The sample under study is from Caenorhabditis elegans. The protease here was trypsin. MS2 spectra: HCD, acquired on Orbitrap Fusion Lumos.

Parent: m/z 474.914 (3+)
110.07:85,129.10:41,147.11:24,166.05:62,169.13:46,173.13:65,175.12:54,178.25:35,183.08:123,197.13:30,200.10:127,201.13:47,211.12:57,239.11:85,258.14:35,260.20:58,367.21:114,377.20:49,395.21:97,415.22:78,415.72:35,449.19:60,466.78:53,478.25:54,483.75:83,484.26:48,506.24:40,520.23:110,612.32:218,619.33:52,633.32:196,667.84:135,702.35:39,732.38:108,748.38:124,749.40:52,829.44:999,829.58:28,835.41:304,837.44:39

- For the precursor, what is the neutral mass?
  1421.720 Da. Working: subtract the proton mass 1.00728 from the m/z, then multiply by 3.

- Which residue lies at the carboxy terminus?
  It is arginine (R).

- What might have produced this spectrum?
    AQGVTHPVLANC[+57.0215]R: very high

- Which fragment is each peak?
  110.07: imm(H); 169.13: int(PV-28); 173.13: int(VT-28); 175.12: y1; 183.08: b2-17; 197.13: int(PV); 200.10: b2; 201.13: int(VT); 239.11: b3-18; 258.14: int(GVT); 395.21: int(GVTH); 415.22: y7^2; 449.19: y3; 483.75: y8^2; 520.23: y4; 612.32: y11^2; 633.32: y5; 667.84: y12-17^2; 732.38: y6; 829.44: y7